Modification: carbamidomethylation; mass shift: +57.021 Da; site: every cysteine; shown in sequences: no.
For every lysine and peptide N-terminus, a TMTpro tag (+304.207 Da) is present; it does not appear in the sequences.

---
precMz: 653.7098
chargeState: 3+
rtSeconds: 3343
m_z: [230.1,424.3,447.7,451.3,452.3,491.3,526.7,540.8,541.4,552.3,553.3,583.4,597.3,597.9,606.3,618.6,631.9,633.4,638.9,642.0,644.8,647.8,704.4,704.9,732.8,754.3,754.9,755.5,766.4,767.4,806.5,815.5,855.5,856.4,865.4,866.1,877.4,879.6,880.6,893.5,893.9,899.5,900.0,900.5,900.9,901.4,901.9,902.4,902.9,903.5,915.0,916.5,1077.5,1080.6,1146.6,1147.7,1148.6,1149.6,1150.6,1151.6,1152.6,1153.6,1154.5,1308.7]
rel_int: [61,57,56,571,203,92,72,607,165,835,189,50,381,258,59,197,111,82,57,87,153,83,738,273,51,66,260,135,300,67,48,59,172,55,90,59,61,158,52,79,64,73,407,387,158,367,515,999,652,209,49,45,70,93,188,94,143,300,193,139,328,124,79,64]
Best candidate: RQYAAGELDVTK, probability 99%
Modified residues: only the fixed ones
Calculated monoisotopic mass: 1958.1082 Da
Error: -0.3 ppm
Intensity explained: 38%
Cleavages seen: 6 of 11
Protein match: 3-methylmercaptopropionyl-CoA ligase (DmdB) (KY5_3951c, A0A291QB85)
Location: 537-548
Species: Streptomyces formicae
Peak annotations: 552.3: y_2; 704.4: b_10 2+; 540.8: b_7 2+; 451.3: y_1; 597.3: b_8 2+; 766.4: y_4; 754.9: b_11 2+; 452.3: y_1 13C; 553.3: y_2 13C; 879.6: y_5; 1080.6: b_7; 647.8: p-H2O 3+; 633.4: y_3-H2O; 767.4: y_4 13C; 1308.7: b_9; 877.4: b_5-NH3; 447.7: b_5 2+; 880.6: y_5 13C; 806.5: b_4-NH3

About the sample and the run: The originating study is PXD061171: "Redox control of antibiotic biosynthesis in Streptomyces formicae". In terms of species, the sample is from Streptomyces formicae. Sample conditions: material: whole-cell biomass; medium: SFM agar; time: 5 days growth. The enzyme used for digestion was trypsin. Fragmentation: CID; instrument: Orbitrap Eclipse. Fragments were measured at unit resolution, so match them within 0.5 m/z.